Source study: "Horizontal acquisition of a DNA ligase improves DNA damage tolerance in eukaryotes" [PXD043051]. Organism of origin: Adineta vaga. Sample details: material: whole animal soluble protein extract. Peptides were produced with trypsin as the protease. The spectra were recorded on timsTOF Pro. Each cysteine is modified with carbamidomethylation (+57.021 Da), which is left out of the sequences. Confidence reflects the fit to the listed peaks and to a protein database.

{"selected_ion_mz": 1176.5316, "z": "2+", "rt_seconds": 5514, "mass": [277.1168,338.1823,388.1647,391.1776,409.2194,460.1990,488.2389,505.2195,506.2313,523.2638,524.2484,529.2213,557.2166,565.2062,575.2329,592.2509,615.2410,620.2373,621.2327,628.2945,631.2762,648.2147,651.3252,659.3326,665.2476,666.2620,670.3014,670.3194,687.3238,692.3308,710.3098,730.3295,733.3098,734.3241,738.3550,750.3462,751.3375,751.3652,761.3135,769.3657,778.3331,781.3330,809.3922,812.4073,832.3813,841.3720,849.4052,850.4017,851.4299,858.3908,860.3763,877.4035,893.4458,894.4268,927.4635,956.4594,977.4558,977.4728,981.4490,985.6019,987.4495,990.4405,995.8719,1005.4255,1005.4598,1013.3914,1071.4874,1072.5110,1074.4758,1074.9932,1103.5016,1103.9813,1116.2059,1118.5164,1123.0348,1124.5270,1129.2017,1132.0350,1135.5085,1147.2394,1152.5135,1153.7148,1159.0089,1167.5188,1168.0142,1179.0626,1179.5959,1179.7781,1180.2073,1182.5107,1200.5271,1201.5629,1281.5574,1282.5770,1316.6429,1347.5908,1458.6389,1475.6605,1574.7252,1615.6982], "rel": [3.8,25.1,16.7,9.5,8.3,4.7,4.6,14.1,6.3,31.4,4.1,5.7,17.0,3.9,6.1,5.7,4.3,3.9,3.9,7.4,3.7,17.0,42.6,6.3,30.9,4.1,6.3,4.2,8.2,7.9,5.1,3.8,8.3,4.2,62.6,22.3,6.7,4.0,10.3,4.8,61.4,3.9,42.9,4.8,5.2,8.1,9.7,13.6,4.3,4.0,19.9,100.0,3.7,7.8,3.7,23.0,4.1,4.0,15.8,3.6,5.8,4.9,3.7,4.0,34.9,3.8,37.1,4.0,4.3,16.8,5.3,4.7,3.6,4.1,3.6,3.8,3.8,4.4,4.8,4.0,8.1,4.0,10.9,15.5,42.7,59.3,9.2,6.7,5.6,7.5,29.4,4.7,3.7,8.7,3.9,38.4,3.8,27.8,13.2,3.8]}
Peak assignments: y2 +YR 338.1823; y3 +A 409.2194; y4 +N 523.2638; y5 +Q 651.3252; y6 +S 738.3550; y7 +A 809.3922; y8 +F 956.4594; y9 +D 1071.4874; y10 +E 1200.5271; y11 +F 1347.5908; y12 +Q 1475.6605; y13 +V 1574.7252; y16^2+ +NCL 981.4490; y17^2+ +W 1074.4758; b3 +FGW 391.1776; b4 +N 505.2195; b5 +C 665.2476; b6 +L 778.3331; b7 +V 877.4035; b8 +Q 1005.4598; b10 +FE 1281.5574; y4-NH3 506.2313; y10-H2O 1182.5107; y10-NH3^2+ 592.2509; y12-NH3 1458.6389; b5-NH3 648.2147; b6-NH3 761.3135; b7-NH3 860.3763; b8-H2O 987.4495; b9-NH3 1135.5085; a7 849.4052; a8 977.4728; prec-H2O^2+ 1167.5188; prec-NH3^2+ 1168.0142; int. FE 277.1168; int. NCL 388.1647
Shortlist:
- FGWNCLVQFEDFASQNAYR (confidence 99%)
PTMs: only the fixed ones; Elemental formula: C107H146N28O31S; Monoisotopic mass: 2351.0430 Da; Bond coverage: 16 of 18; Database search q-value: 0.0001; Residues the ladder does not order: F1-G2, Y18-R19